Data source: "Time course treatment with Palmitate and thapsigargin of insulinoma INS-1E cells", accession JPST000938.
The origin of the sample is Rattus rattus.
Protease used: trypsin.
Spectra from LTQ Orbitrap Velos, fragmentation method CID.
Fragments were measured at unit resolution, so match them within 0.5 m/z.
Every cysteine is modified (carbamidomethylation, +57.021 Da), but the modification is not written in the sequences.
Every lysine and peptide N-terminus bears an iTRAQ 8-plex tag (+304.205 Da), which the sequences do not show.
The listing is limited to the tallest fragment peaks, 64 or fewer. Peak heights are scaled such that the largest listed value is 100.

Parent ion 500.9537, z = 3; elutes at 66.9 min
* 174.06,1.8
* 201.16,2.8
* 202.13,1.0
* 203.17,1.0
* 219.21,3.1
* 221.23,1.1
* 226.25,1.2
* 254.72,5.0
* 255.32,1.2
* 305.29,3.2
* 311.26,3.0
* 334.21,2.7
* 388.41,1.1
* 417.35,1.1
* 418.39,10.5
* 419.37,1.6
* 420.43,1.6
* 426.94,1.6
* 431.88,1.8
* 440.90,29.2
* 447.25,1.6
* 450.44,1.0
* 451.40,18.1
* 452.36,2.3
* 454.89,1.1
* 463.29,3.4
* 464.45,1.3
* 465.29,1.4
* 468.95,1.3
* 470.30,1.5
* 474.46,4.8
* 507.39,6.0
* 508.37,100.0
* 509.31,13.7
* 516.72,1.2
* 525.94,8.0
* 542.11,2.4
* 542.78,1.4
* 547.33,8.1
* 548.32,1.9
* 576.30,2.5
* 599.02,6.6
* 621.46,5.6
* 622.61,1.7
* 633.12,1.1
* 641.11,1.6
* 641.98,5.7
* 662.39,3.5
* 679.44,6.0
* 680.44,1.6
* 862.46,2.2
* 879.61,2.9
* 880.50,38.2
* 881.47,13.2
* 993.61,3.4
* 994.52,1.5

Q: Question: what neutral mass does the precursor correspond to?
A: The calculation (m/z − 1.00728) × 3 returns 1499.839 Da.

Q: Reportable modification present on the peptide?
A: Affirmative: dioxidation on W4.

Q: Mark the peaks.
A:
451.40,y1
508.37,y2
254.72,y2²⁺
621.46,y3
311.26,y3²⁺
418.39,b1
547.33,b2
662.39,b3
880.50,b4
440.90,b4²⁺
993.61,b5
525.94,b6²⁺
862.46,b4-H2O
419.37,b1+i
452.36,y1+i
509.31,y2+i
548.32,b2+i
622.61,y3+i
881.47,b4+i
994.52,b5+i

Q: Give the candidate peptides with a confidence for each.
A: LEDW(+31.99)LGK
Conf.: fairly confident, 90%

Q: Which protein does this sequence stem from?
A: Methionine--tRNA ligase, cytoplasmic (Mars1, D3Z941, Rattus norvegicus), residues 463 to 469.

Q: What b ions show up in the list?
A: b1, b2, b3, b4, b5 and b6.

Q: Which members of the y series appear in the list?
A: y1, y2 and y3.